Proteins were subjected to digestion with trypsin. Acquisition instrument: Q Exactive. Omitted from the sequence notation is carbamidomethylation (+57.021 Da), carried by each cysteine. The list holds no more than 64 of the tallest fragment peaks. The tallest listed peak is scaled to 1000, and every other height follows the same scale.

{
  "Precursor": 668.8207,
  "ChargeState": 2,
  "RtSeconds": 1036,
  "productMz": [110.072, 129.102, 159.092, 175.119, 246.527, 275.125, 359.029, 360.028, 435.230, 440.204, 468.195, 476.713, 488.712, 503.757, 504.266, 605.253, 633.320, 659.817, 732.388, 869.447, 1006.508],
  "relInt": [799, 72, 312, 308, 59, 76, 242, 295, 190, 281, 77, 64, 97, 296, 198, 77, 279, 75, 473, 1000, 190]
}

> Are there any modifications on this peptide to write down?
The answer is no.

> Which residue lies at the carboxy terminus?
That is arginine (R).

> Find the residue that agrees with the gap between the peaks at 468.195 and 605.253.
The separation is 137.058, consistent with histidine (H) at residue mass 137.059.

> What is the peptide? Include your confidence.
GSWHHVEETVR (99%)

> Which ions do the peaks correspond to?
869.447,y7
110.072,Imm-H
732.388,y6
159.092,Imm-W
175.119,y1
503.757,y8++
440.204,a4
633.320,y5
1006.508,y8
435.230,y7++
468.195,b4
605.253,b5
275.125,internal-HH
659.817,p-H2O++

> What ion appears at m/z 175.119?
Peak at m/z 175.119, assigned y1: the last residue (R), charge 1+.

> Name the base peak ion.
At m/z 869.447: y7, corresponding to the last 7 residues (HVEETVR), charge 1+.

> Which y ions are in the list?
y1, y5, y6, y7 and y8.

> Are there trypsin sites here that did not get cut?
The peptide contains none.